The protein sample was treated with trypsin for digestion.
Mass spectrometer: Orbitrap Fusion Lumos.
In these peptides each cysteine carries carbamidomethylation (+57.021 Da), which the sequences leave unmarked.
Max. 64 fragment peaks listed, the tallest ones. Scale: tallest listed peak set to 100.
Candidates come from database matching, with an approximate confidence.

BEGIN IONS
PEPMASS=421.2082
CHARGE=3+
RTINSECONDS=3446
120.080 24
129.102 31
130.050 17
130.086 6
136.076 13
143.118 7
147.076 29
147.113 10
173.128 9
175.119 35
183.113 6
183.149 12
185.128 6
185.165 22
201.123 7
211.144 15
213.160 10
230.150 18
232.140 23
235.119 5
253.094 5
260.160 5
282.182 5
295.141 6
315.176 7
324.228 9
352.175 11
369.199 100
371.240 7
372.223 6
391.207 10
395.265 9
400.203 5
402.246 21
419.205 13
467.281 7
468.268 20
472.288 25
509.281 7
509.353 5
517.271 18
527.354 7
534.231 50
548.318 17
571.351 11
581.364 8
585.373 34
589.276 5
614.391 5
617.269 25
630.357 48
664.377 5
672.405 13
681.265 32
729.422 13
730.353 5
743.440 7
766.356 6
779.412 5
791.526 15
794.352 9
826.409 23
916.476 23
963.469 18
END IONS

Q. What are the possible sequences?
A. (pyro)-QGIHDM(ox)LVHGR (prob. 0.99)

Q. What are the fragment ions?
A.
- 175.119: y1
- 232.140: y2
- 352.175: y3-NH3
- 369.199: y3
- 391.207: a4
- 419.205: b4
- 468.268: y4
- 534.231: b5
- 617.269: b6-CH4SO
- 681.265: b6
- 730.353: b7-CH4SO
- 766.356: a7
- 779.412: y7-CH4SO
- 794.352: b7
- 916.476: y8-CH4SO

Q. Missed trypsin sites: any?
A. No site was missed.

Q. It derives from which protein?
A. Parkin coregulated gene protein homolog (g.27822, A0A1B6G4I2, Cuerna arida), residues 117 to 127.

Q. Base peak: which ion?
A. Ion: y3. m/z: 369.199. Corresponds to the last 3 residues (HGR), charge 1+.

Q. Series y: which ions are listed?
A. y1, y2, y3 and y4.